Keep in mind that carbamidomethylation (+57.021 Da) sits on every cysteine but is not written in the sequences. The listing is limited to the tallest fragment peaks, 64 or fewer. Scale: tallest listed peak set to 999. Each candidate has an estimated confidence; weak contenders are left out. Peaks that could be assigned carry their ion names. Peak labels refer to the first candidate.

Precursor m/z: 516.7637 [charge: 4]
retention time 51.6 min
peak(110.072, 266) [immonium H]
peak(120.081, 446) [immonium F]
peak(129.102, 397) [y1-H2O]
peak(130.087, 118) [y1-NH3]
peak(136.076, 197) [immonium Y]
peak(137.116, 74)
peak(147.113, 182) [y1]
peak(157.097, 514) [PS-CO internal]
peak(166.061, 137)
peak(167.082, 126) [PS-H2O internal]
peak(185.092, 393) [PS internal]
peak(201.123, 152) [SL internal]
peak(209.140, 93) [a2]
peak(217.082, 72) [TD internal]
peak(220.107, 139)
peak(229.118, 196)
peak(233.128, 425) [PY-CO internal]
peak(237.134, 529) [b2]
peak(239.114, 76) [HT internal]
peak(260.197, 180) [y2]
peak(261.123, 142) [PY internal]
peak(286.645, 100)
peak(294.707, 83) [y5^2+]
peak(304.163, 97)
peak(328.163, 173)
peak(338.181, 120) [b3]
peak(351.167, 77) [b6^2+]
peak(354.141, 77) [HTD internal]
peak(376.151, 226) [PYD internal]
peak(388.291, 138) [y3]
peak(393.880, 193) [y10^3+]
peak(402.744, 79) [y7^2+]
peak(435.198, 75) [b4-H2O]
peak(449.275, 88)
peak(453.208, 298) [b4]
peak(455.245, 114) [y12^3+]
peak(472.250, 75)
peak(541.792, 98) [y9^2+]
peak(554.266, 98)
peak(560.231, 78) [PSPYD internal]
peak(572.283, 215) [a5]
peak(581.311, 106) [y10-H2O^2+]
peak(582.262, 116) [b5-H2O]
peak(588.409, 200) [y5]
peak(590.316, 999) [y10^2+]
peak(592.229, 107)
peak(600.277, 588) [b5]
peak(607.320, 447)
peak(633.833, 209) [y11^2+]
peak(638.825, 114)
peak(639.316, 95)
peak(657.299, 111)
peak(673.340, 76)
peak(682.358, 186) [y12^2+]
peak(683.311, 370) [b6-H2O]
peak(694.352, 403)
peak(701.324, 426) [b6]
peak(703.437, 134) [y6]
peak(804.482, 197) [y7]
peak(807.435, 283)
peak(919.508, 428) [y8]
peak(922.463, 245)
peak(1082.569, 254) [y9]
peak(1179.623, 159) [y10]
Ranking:
* VHTDFTPSPYDTDSLKIK, 65%
* VHTDFTPSPYDTDSLKLK, 35%
The I/L forms fit the peaks equally well.
Observed mass: 2063.026 Da

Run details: organism=Homo sapiens. Proteins were digested with trypsin. Tandem mass spectra were obtained by HCD.